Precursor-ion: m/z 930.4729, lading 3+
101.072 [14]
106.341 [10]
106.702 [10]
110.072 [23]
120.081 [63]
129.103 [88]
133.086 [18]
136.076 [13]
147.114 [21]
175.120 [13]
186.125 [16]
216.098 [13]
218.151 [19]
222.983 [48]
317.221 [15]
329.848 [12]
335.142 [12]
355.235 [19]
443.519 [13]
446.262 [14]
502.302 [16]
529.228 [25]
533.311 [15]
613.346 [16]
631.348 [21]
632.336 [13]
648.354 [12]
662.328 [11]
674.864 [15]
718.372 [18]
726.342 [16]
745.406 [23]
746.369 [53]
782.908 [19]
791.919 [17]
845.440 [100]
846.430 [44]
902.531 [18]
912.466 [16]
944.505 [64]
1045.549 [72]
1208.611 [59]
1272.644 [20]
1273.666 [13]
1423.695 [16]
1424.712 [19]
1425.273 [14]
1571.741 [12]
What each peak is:
  101.072 imm Q
  110.072 imm H
  120.081 imm F
  129.103 y(1)-H2O
  136.076 imm Y
  147.114 y(1)
  216.098 internal-SQ
  218.151 y(2)
  317.221 y(3)
  502.302 y(5)
  613.346 b(5)
  631.348 y(6)
  632.336 internal-PIHHF
  674.864 b(12)-H2O 2+
  718.372 b(13)-H2O 2+
  746.369 y(7)
  782.908 b(14)-NH3 2+
  845.440 y(8)
  944.505 y(9)
  1045.549 y(10)
  1208.611 y(11)
  1423.695 y(13)
Proposed peptide: KPIHHFLGTSTFSQYTVVDENAVAK
Conf.: strong, 90%
PTMs: none
Mass error: -7.7 ppm
Intensity explained: 62%
Bonds covered: 12 of 24
Source protein: All-trans-retinol dehydrogenase [NAD(+)] ADH1B (ADH1B, P00325)
Species: Homo sapiens

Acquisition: Species sampled: Homo sapiens. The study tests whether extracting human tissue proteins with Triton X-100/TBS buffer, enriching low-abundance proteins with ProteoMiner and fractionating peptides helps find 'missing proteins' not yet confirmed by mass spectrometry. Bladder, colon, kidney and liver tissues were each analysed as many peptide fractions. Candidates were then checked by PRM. Sample details: material: liver tissue; method: LC-MS/MS, Q Exactive HF. MS/MS fragmentation: HCD.